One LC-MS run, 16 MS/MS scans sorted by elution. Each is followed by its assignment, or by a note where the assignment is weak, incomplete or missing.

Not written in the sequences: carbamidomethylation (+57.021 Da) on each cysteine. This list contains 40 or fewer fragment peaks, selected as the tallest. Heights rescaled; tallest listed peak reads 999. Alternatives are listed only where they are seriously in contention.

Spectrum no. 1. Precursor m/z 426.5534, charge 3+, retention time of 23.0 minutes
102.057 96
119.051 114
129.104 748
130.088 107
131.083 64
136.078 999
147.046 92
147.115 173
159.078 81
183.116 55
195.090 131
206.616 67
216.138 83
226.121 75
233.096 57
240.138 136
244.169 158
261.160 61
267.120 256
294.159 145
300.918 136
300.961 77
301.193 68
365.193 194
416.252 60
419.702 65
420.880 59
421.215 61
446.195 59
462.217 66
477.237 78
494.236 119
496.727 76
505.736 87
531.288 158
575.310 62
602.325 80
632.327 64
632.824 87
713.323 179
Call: no reliable match

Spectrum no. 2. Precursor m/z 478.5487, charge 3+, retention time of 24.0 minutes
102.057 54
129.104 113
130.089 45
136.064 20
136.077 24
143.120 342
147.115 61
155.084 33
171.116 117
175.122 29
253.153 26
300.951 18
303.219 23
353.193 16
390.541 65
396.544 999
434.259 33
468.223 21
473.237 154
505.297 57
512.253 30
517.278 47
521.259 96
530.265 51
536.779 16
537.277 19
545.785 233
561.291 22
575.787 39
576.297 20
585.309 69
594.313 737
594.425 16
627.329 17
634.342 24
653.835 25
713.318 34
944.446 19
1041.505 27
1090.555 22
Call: unknown

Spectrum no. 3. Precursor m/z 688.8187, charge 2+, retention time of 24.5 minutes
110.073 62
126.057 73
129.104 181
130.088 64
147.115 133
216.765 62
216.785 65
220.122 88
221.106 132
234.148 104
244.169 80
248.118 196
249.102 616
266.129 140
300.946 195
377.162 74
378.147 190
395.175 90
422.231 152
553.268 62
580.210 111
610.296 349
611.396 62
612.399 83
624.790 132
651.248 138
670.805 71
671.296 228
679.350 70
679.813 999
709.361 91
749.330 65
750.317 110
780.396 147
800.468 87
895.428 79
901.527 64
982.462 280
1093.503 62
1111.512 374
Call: no peptide assigned

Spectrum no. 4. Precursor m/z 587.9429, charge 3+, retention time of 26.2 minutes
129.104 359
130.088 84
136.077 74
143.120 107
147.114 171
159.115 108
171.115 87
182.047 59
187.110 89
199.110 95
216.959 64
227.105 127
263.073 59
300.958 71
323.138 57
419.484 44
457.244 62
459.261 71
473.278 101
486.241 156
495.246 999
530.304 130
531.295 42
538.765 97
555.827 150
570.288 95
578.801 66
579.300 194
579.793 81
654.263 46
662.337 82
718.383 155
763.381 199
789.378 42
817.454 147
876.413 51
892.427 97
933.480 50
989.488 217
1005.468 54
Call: not identified

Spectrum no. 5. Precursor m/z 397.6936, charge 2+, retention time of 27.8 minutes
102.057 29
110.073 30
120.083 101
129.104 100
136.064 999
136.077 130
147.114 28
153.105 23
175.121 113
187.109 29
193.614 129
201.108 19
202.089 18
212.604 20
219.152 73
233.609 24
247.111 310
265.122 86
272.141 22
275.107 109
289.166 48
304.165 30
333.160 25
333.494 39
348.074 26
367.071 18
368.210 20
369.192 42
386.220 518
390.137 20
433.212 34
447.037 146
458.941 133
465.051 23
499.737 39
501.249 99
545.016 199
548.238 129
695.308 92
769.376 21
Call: unassigned

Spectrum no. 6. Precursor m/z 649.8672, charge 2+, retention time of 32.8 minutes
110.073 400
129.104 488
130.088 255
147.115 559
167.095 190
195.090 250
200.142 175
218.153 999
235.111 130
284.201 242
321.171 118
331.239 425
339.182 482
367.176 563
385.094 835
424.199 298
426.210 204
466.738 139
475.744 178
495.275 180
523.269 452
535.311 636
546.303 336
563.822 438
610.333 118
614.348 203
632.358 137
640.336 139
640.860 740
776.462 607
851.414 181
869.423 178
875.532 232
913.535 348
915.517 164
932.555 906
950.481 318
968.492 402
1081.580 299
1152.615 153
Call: no peptide assigned

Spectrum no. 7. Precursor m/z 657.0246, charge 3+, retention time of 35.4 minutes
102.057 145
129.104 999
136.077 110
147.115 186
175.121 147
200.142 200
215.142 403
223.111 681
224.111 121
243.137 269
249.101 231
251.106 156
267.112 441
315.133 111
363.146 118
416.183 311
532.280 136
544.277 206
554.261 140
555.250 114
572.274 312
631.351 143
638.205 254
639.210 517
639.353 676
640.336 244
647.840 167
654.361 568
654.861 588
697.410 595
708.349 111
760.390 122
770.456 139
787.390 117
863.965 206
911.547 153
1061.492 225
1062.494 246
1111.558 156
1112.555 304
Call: LENTETEQLTIPTSHKK - 80%
Labelled peaks: 147.12 = y1, 697.41 = y6, 911.55 = y8, 863.97 = y15++, 243.14 = b2, 129.10 = y1-H2O, 215.14 = a2, 102.06 = Imm-E

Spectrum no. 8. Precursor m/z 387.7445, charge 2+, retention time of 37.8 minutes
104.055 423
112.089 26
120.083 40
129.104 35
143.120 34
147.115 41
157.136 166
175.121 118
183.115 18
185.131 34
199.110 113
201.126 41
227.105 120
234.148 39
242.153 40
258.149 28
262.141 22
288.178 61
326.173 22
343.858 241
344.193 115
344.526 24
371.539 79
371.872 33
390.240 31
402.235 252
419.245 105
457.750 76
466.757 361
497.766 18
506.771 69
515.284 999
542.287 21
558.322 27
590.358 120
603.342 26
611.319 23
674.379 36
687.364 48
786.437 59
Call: AISLGVSK - 35%
Labelled peaks: 147.12 = y1, 234.15 = y2, 390.24 = y4, 590.36 = y6, 185.13 = b2, 129.10 = y1-H2O, 157.14 = a2

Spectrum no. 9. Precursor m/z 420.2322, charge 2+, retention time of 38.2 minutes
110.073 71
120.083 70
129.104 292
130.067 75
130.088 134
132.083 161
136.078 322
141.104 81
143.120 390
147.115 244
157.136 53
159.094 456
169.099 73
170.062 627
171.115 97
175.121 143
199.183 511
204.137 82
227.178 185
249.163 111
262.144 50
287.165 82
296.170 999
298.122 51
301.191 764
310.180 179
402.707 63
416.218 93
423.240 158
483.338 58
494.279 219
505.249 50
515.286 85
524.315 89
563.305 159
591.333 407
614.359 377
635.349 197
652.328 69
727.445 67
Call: YLSAMVR - 25%
Labelled peaks: 175.12 = y1, 563.31 = y5, 249.16 = a2, 136.08 = Imm-Y

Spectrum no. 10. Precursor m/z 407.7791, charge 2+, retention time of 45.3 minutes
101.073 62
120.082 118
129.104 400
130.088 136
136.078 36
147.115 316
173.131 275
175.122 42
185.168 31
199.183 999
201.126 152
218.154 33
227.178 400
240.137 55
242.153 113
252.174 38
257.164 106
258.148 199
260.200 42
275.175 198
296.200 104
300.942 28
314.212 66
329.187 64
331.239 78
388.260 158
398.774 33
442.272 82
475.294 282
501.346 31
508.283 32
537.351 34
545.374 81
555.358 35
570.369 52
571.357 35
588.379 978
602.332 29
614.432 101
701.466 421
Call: ILLSLQK - 90%
Mass error: +13.8 ppm
Share of listed intensity explained: 87%
Cleavages seen: 6 of 6
Labelled peaks: 147.12 = y1, 275.18 = y2, 388.26 = y3, 475.29 = y4, 588.38 = y5, 701.47 = y6, 227.18 = b2, 129.10 = y1-H2O, 130.09 = y1-NH3, 257.16 = y2-H2O, 258.15 = y2-NH3, 570.37 = y5-H2O, 571.36 = y5-NH3, 199.18 = a2, 398.77 = precursor-H2O++, 173.13 = internal LS-CO, 201.13 = internal LS, 242.15 = internal LQ, 296.20 = internal LLS-H2O, 314.21 = internal LLS, 329.19 = internal SLQ, 442.27 = internal LSLQ, 101.07 = Imm-Q

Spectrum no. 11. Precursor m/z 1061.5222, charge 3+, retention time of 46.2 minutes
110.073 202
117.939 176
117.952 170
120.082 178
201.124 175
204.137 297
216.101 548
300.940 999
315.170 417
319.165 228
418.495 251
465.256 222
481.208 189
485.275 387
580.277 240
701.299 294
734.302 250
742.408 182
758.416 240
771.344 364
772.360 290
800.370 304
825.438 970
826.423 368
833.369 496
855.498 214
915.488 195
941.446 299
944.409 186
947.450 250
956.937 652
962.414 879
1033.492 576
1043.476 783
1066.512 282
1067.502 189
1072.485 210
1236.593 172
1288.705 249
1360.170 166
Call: not identified

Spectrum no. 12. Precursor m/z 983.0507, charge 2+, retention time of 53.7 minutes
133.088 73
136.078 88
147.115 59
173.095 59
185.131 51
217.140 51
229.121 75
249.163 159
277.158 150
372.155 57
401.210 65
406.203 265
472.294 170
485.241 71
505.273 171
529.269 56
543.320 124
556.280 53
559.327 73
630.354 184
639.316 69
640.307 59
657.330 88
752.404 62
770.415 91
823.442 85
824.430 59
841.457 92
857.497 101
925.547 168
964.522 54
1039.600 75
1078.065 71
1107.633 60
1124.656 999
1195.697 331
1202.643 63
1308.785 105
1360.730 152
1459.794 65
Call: no peptide assigned

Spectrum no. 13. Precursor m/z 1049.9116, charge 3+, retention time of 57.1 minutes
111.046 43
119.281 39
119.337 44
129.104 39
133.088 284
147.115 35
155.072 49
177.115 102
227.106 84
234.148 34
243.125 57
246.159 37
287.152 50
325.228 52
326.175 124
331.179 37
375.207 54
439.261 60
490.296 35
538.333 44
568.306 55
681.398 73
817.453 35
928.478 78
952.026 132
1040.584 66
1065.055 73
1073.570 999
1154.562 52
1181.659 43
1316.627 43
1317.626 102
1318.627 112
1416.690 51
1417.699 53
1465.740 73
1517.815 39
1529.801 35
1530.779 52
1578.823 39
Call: unknown

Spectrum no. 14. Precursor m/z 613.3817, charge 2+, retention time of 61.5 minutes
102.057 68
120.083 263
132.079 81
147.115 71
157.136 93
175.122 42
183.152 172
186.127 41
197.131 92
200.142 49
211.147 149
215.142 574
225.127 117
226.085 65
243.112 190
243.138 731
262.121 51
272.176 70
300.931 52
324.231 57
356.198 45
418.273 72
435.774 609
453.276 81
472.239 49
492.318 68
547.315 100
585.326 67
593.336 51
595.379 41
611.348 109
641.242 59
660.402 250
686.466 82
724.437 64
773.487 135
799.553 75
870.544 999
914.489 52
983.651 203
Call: ELLPLLESAIK - 98%
Mass error: +13.0 ppm
Share of listed intensity explained: 70%
Cleavages seen: 7 of 10
Protein's organism: Carnobacterium divergens
Labelled peaks: 147.12 = y1, 418.27 = y4, 547.32 = y5, 660.40 = y6, 773.49 = y7, 870.54 = y8, 435.77 = y8++, 492.32 = y9++, 243.14 = b2, 453.28 = b4, 225.13 = b2-H2O, 102.06 = a1, 215.14 = a2, 183.15 = internal LP-CO, 211.15 = internal LP, 324.23 = internal LLP, 611.35 = internal PLLESA

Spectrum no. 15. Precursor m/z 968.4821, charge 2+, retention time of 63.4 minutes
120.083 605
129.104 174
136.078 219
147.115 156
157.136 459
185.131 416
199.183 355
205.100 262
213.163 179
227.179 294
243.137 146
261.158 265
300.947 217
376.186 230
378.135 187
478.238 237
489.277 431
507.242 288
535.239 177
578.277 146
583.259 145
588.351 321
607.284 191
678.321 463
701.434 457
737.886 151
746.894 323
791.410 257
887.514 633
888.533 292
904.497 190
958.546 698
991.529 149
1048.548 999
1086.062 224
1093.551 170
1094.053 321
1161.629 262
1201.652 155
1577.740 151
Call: unassigned

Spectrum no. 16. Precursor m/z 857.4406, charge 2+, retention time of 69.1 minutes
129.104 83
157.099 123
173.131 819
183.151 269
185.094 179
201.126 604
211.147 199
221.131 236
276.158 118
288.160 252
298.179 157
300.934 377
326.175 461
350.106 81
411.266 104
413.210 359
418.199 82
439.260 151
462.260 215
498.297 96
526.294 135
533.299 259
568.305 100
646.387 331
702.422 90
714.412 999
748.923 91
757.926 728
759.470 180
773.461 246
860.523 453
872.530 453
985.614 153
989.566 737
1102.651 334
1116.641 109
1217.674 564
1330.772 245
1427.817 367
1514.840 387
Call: TFSDM[Oxidation]MIVALETALR - 60%; alternatively TFSDMM[Oxidation]IVALETALR - 25%
Protein's organism: Carnobacterium divergens
Labelled peaks (top candidate): 702.42 = y6, 773.46 = y7, 872.53 = y8, 985.61 = y9, 221.13 = a2
Apparently also in the isolation window: TVSPLDIETIIASVEK [z=2] - 201.13 = b2, 276.16 = y2, 288.16 = b3, 462.26 = y4, 498.30 = b5, 533.30 = y5, 646.39 = y6, 759.47 = y7, 860.52 = y8, 989.57 = y9, 1102.65 = y10, 1217.67 = y11, 1427.82 = y13, 1514.84 = y14

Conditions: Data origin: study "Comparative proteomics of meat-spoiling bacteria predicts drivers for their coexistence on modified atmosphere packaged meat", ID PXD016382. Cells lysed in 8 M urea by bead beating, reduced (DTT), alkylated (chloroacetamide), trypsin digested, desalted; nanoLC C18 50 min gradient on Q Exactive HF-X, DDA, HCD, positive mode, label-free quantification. Proteolytic enzyme: trypsin. Tandem mass spectra were obtained on Q Exactive HF-X by means of HCD fragmentation.